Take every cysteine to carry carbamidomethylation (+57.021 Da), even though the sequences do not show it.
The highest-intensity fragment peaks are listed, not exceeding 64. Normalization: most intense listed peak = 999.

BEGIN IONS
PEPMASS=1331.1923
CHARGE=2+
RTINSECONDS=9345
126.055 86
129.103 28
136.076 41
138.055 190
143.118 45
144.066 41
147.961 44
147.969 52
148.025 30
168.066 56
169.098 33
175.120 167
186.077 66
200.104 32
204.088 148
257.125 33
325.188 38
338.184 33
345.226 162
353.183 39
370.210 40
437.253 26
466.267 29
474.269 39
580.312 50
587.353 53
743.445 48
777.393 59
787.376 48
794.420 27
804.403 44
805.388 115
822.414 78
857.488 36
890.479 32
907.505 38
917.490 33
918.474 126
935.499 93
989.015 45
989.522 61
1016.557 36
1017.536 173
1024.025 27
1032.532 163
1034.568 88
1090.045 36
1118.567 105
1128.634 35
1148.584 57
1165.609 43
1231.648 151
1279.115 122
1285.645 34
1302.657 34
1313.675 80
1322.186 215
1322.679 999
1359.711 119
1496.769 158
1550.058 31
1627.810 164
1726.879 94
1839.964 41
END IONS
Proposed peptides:
#1 QAGLIDSHLVMHQLTCNGVLEGIR [0.99]
Formula: C113H189N35O35S2
Precursor error: +6.5 ppm
Bond coverage: 19 of 23
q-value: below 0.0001
Stretches of unproven order: Q1-A2, T15-C16, G18-V19, G22-I23
Peak assignments:
| m/z | ion |
|---|---|
| 175.120 | y1 |
| 345.226 | y3 |
| 474.269 | y4 |
| 587.353 | y5 |
| 743.445 | y7 |
| 857.488 | y8 |
| 1118.567 | y10 |
| 1231.648 | y11 |
| 1359.711 | y12 |
| 1496.769 | y13 |
| 1627.810 | y14 |
| 1726.879 | y15 |
| 1839.964 | y16 |
| 989.015 | y17²⁺ |
| 1032.532 | y18²⁺ |
| 1090.045 | y19²⁺ |
| 200.104 | b2 |
| 257.125 | b3 |
| 370.210 | b4 |
| 822.414 | b8 |
| 935.499 | b9 |
| 1034.568 | b10 |
| 1165.609 | b11 |
| 1302.657 | b12 |
| 1024.025 | y18-NH3²⁺ |
| 353.183 | b4-NH3 |
| 466.267 | b5-NH3 |
| 580.312 | b6-H2O |
| 804.403 | b8-H2O |
| 805.388 | b8-NH3 |
| 917.490 | b9-H2O |
| 918.474 | b9-NH3 |
| 1016.557 | b10-H2O |
| 1017.536 | b10-NH3 |
| 1148.584 | b11-NH3 |
| 1285.645 | b12-NH3 |
| 794.420 | a8 |
| 907.505 | a9 |
| 1322.186 | parent-H2O²⁺ |
| 1322.679 | parent-NH3²⁺ |
| 338.184 | int(SHL) |
| 437.253 | int(SHLV) |
| 989.522 | y17²⁺ iso1 |

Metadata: Organism(s): Bombyx mori. The study characterises the N-glycome and N-glycoproteome of the silkworm Bombyx mori larvae and pupae, including virus-susceptible and virus-resistant strains, and finds glucuronylated and phosphorylcholine-modified glycans. The deposited run is a HILIC-enriched tryptic glycopeptide sample used to identify which proteins carry these glycans. Silkworm proteins, HILIC-enriched and trypsin-digested in solution (or gel bands in-gel digested), run on an Ultimate 3000 nano-HPLC with PepMap precolumn and a Q Exactive HF by LC-MS/MS. Sample details: extract: HILIC glycopeptide enrichment, trypsin in-solution digest. Cleavage enzyme: trypsin. Measured on Q Exactive HF (HCD).